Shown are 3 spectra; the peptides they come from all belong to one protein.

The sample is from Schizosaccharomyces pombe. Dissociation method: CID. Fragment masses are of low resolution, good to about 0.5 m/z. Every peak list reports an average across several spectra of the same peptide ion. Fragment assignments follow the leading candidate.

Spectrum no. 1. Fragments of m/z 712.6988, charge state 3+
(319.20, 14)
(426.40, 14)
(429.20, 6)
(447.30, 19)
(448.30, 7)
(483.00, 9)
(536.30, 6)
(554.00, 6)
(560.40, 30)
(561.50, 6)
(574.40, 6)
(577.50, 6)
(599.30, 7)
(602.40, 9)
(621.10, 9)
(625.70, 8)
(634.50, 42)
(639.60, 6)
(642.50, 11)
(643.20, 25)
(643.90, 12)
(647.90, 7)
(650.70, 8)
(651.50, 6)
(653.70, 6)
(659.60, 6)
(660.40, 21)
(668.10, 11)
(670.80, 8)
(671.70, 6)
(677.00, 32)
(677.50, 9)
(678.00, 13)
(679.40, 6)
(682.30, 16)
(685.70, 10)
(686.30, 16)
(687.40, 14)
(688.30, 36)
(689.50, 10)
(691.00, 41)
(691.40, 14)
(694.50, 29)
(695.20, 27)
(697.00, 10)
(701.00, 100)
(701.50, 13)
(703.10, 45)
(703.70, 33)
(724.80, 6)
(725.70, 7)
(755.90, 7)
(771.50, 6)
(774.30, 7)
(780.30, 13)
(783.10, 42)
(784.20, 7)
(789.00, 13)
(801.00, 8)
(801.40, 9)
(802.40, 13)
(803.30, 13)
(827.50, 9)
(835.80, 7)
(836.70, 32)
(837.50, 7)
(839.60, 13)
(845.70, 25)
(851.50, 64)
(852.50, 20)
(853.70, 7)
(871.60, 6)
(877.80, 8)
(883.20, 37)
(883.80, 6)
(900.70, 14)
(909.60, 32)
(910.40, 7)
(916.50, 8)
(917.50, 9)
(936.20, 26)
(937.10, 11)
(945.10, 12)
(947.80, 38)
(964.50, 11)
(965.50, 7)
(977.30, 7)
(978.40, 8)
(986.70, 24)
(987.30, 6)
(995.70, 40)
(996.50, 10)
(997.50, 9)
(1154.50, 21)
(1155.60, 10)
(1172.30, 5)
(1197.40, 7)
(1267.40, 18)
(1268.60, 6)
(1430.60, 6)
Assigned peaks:
319.20,y3
447.30,y4
560.40,y5
688.30,y6
851.50,y7
426.40,y7 2+
964.50,y8
483.00,y8 2+
783.10,y13 2+
839.60,y14 2+
883.20,y15 2+
947.80,y16 2+
686.30,b6
801.40,b7
643.20,b11 2+
724.80,b12 2+
789.00,b13 2+
845.70,b14 2+
909.60,b15 2+
945.10,b16 2+
995.70,b17 2+
429.20,y4-H2O
634.50,b11-H2O 2+
836.70,b14-H2O 2+
900.70,b15-H2O 2+
936.20,b16-H2O 2+
986.70,b17-H2O 2+
448.30,y4 isotope
561.50,y5 isotope
852.50,y7 isotope
965.50,y8 isotope
Plausible peptides:
1. ELESLNDKDQLYQLQATK (near certain)

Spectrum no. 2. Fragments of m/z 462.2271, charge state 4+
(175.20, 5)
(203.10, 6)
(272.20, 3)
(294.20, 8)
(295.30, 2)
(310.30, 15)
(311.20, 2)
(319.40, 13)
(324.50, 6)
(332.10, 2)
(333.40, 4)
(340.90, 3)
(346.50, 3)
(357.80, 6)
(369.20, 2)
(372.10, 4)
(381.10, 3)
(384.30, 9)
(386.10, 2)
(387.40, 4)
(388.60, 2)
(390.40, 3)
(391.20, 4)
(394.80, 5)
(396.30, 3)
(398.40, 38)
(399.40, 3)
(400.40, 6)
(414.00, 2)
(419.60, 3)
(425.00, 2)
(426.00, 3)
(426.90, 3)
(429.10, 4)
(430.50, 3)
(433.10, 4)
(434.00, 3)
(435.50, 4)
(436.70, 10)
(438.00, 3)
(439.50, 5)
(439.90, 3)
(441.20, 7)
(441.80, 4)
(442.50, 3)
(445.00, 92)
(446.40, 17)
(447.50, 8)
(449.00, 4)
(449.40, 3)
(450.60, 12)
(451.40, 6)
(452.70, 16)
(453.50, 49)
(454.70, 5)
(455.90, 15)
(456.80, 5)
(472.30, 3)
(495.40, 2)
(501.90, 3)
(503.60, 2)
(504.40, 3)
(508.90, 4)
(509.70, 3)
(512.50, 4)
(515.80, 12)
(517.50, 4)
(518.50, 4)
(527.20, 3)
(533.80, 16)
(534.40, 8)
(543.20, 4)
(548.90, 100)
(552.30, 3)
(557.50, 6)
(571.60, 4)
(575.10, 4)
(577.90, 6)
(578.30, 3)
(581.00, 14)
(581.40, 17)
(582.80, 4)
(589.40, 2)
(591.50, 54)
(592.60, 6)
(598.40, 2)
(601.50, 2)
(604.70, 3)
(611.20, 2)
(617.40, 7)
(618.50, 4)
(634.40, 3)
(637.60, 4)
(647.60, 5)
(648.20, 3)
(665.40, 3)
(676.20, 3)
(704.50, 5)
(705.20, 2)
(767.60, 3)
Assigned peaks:
294.20,y2
398.40,y6 2+
455.90,y7 2+
533.80,y9 2+
591.50,y10 2+
515.80,y13 3+
548.90,y14 3+
203.10,b2
665.40,b6
Plausible peptides:
1. DSVHIIDGVDDKEEFK (near certain)

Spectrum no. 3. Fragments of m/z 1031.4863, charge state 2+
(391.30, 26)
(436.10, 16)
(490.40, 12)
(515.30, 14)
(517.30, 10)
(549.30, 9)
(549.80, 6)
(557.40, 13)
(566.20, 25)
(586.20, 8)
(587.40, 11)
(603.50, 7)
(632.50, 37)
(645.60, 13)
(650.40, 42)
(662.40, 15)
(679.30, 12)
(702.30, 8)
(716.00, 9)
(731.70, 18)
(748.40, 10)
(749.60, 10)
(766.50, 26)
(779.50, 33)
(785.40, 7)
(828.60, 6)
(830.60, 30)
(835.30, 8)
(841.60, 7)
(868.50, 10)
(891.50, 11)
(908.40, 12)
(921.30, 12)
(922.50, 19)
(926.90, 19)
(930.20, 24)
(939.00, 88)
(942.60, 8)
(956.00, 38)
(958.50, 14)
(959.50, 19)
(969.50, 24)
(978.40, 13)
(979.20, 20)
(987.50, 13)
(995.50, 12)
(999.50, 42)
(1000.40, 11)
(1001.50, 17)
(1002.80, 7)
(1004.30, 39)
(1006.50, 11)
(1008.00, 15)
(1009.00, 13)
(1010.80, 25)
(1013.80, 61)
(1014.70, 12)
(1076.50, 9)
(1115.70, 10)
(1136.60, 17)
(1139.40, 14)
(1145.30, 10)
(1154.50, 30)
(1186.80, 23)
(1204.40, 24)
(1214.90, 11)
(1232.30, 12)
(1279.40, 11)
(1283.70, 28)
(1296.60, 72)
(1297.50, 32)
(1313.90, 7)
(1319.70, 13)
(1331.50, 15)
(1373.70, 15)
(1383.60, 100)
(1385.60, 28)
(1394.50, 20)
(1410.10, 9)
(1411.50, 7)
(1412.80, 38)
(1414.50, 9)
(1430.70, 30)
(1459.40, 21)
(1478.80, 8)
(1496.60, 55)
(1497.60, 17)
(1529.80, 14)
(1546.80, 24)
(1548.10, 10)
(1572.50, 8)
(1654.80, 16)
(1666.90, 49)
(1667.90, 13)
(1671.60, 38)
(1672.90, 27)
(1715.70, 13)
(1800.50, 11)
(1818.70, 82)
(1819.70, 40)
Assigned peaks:
391.30,y3
490.40,y4
650.40,y5
779.50,y6
908.40,y7
1136.60,y9
1296.60,y10
1383.60,y11
1496.60,y12
1666.90,y14
939.00,y16 2+
566.20,b6
679.30,b7
766.50,b8
1154.50,b11
1283.70,b12
1412.80,b13
1671.60,b15
1818.70,b16
632.50,y5-H2O
891.50,y7-NH3
1006.50,y8-NH3
1478.80,y12-H2O
549.30,b6-NH3
662.40,b7-NH3
748.40,b8-H2O
749.60,b8-NH3
1654.80,b15-NH3
1297.50,y10 isotope
1497.60,y12 isotope
1667.90,y14 isotope
1819.70,b16 isotope
Plausible peptides:
1. ANPIGILSC(cam)LDEEC(cam)VM(ox)PK (near certain)

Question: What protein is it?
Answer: Myosin type-2 heavy chain 1 (myo2, Q9USI6).